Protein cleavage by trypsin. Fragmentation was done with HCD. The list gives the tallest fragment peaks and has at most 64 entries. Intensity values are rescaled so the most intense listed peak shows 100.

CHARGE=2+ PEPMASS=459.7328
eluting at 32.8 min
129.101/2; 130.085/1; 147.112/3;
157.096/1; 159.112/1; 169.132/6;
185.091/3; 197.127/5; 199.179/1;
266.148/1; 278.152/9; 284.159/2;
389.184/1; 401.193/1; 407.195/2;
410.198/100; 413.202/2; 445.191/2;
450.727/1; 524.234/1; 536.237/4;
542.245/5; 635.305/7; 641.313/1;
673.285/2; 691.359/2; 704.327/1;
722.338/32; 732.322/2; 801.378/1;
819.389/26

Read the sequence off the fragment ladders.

Precursor m/z 459.7328, charge 2+, neutral mass 917.451 Da.

y-ion ladder, read starting at the C-terminus, from H2O plus a proton (19.018):
y1 147.112: +128.094 = K
y2 278.152: +131.040 = M
y3 407.195: +129.043 = E
y4 536.237: +129.042 = E
y5 635.305: +99.068 = V
y6 722.338: +87.033 = S
y7 819.389: +97.051 = P
Intact peptide (MH+) less the final y ion: 99.07 = V

Reading the b ions from the N-terminus, with a proton (1.007) as the start:
b2 197.127: +196.120 = a mass that would fit P + V
b3 284.159: +87.032 = S
b? 641.313: +357.154 = an unassigned stretch
Step from the last b ion to MH+ less water: 259.13 = a mass that would fit K + M

Peptide matched to the spectrum: VPSVEEMK, computed mass 917.453 Da.

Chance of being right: 0.99
Interpreted peaks:
- 147.112: y1 +K
- 278.152: y2 +M
- 407.195: y3 +E
- 536.237: y4 +E
- 635.305: y5 +V
- 722.338: y6 +S
- 819.389: y7 +P
- 410.198: y7++
- 197.127: b2 +VP
- 284.159: b3 +S
- 641.313: b6 +VEE
- 129.101: y1-H2O
- 130.085: y1-NH3
- 389.184: y3-H2O
- 704.327: y6-H2O
- 801.378: y7-H2O
- 401.193: y7-H2O++
- 266.148: b3-H2O
- 169.132: a2
- 450.727: precursor-H2O++
- 157.096: int PS-CO
- 185.091: int PS
- 413.202: int PSVE
- 445.191: int SVEE
- 542.245: int PSVEE
- 673.285: int PSVEEM